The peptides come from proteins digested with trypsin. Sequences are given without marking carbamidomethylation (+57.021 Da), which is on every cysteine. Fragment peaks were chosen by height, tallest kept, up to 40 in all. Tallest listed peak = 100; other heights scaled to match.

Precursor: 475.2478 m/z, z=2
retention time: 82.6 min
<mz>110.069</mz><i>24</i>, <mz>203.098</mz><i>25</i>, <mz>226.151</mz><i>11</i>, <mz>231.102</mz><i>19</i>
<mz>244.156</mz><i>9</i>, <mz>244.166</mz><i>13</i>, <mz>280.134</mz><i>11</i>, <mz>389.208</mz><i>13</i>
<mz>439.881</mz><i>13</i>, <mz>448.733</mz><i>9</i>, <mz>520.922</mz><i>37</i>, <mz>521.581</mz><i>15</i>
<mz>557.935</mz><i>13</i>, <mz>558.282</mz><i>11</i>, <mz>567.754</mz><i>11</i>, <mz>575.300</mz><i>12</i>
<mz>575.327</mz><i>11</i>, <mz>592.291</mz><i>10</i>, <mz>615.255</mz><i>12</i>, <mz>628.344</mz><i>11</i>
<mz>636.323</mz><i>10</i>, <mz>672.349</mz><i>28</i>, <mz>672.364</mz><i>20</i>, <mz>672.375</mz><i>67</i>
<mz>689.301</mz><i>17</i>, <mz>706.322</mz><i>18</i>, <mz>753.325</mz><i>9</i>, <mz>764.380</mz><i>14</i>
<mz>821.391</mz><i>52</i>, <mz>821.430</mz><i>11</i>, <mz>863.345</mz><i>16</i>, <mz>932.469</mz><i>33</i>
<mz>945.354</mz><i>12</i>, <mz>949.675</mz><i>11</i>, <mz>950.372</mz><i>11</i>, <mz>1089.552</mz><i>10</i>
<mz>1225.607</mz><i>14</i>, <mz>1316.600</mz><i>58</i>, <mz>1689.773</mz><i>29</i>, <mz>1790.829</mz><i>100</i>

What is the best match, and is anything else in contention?
KGQFMNPK
How sure: secure, 99%
Alternatives: none

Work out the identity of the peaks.
y2 +PK	244.166
y5 +FMN	636.323
y6 +Q	764.380
y7 +G	821.391
b5	592.291
b6 +N	706.322
b6-NH3	689.301

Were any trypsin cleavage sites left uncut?
Yes, 1; the enzyme did not cut after K1.

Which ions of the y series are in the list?
y2, y5, y6 and y7.

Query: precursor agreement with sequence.
Against the calculated m/z of 475.2498, the error is -4.3 ppm.